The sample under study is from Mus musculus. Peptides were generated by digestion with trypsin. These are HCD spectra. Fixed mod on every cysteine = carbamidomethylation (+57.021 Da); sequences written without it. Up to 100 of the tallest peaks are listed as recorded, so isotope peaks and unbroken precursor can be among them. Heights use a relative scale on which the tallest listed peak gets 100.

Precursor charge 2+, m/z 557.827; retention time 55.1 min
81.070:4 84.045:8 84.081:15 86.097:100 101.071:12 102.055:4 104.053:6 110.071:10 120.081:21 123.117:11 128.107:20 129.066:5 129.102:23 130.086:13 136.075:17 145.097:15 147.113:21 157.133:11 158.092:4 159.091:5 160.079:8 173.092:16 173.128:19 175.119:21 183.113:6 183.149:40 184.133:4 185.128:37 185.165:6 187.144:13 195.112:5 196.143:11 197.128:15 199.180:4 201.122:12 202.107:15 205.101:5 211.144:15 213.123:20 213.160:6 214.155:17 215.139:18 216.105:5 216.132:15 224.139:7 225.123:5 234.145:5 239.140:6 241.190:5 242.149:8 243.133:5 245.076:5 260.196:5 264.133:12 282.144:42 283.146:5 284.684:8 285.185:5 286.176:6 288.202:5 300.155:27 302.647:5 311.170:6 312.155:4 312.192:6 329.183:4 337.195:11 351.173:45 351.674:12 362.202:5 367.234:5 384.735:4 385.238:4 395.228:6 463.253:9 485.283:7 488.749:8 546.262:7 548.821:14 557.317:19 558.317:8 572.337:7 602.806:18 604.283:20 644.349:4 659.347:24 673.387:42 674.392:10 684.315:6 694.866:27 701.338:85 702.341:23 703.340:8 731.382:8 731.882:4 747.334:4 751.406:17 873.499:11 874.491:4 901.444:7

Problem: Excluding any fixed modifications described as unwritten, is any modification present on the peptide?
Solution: Modifications to report: none.

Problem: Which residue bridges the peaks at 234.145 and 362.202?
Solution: Gap 128.057: glutamine (Q), residue mass 128.059.

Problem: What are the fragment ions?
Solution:
84.045,Q-NH3 immonium
84.081,K-NH3 immonium
86.097,L/I immonium
101.071,a1+
129.102,y1-H2O+
130.086,y1-NH3+
147.113,y1+
214.155,a2+
216.132,y2-H2O+
224.139,b2-H2O+
225.123,b2-NH3+
234.145,y2+
242.149,b2+
311.170,b3-H2O+
312.155,b3-NH3+
312.192,internal-PLT
329.183,b3+
337.195,y6++
362.202,y3+
384.735,y7-H2O++
385.238,y7-H2O++ iso1
463.253,y4+
485.283,y9-NH3++
548.821,precursor-H2O++
673.387,y6+
674.392,y6+ iso1
873.499,y8+

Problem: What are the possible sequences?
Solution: QLSLPLTQSK - 99%